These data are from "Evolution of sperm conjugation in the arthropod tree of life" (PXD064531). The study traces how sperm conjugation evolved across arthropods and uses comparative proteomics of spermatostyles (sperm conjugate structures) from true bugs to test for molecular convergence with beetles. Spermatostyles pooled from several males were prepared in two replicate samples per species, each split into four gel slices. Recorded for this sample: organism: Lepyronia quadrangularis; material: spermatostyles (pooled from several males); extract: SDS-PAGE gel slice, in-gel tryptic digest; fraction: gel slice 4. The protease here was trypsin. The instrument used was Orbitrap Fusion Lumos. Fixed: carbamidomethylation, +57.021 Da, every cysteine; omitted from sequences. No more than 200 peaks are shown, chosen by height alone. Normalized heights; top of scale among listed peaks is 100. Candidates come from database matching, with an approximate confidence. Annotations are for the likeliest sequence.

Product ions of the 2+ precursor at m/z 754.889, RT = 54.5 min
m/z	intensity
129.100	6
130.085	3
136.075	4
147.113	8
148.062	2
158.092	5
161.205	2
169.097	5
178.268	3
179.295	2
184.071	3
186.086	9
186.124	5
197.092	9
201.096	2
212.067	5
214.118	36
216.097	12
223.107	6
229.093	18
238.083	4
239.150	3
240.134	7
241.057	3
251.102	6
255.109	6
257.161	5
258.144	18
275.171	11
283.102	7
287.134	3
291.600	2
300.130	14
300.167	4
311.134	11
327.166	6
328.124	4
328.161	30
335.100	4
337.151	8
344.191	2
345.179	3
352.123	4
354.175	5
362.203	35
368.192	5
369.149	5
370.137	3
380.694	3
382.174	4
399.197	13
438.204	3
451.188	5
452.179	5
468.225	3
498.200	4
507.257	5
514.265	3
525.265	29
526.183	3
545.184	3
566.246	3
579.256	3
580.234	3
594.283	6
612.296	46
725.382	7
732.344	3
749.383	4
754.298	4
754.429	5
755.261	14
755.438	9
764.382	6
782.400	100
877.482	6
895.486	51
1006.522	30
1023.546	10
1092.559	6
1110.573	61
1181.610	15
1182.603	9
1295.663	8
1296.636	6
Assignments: y7 (782.400), y10 (1110.573), y8 (895.486), y5 (612.296), b2 (214.118), y3 (362.203), b3 (328.161), y9-NH3 (1006.522), y4 (525.265), y2-NH3 (258.144), internal-NN (229.093), y11 (1181.610), internal-NNA (300.130), b4 (399.197), internal-SQ (216.097), y2 (275.171), b3-NH3 (311.134), y9 (1023.546), internal-NA (186.086), b2-NH3 (197.092), y12 (1295.663), y1 (147.113), y6 (725.382), y8-H2O (877.482), y5-H2O (594.283), y10-H2O (1092.559), internal-SY (251.102), y1-H2O (129.100), internal-SY-CO (223.107), internal-NA-CO (158.092), y4-H2O (507.257), a2 (186.124), y2-H2O (257.161), imm(Y) (136.075), b4-NH3 (382.174), a3 (300.167), y1-NH3 (130.085), y3-NH3 (345.179), b5-H2O (468.225), internal-ASQ (287.134), y3-H2O (344.191), internal-NN-CO (201.096)
Peptide: VNNASQIGLSYSQK - 99%
Elemental formula: C64H105N19O23; Bonds covered: 12 of 13; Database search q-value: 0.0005; Source protein: Uncharacterized protein (g.21870, A0A1B6G7T5); Residues: 235-248; Measured neutral mass: 1507.763 Da; Order not fixed by the main ion series: V1-N2